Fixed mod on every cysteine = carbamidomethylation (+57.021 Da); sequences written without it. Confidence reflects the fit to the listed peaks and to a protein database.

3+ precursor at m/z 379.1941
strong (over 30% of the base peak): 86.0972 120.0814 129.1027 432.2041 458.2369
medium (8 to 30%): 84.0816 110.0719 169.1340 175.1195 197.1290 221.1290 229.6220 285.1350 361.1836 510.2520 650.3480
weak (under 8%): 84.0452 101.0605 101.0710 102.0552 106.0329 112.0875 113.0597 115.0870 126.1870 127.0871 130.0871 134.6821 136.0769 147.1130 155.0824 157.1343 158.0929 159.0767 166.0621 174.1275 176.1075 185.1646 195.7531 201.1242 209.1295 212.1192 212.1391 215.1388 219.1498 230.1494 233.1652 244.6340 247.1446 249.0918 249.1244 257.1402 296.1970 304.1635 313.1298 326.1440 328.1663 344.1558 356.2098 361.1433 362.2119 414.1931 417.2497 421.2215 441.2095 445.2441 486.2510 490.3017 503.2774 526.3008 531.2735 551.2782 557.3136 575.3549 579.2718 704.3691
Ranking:
* FFHFVPGER (almost certain)
Modifications: none
Calculated monoisotopic mass: 1134.5611 Da
Explained intensity: 62%
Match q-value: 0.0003
Measured neutral mass: 1134.560 Da
Stretches of unproven order: none
Matched peaks:
84.05 → E-H2O immonium
102.06 → E immonium
110.07 → H immonium
112.09 → R-NH3 immonium
120.08 → F immonium
127.09 → internal PG-CO
155.08 → internal PG
158.09 → y1-NH3
169.13 → internal VP-CO
175.12 → y1
197.13 → internal VP
219.15 → internal FV-CO
229.62 → y4 2+
247.14 → internal FV
257.14 → internal FH-CO
285.14 → internal FH
304.16 → y2
344.16 → y3-NH3
361.18 → y3
414.19 → b3-H2O
421.22 → y7 2+
432.20 → b3
441.21 → y4-NH3
458.24 → y4
531.27 → internal FHFV
551.28 → a4
579.27 → b4
704.37 → y6

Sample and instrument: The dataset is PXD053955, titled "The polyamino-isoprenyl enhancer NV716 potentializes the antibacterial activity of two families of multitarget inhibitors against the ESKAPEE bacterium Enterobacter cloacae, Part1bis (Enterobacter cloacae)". Organism: Enterobacter cloacae. The sample: strain: ATCC 23355; material: cell lysate; extract: streptavidin enrichment of click-labelled proteins. The proteins were cleaved with trypsin. Recorded on Q Exactive Plus. Fragment m/z values are singly charged equivalents where a charge could be assigned, and as recorded otherwise.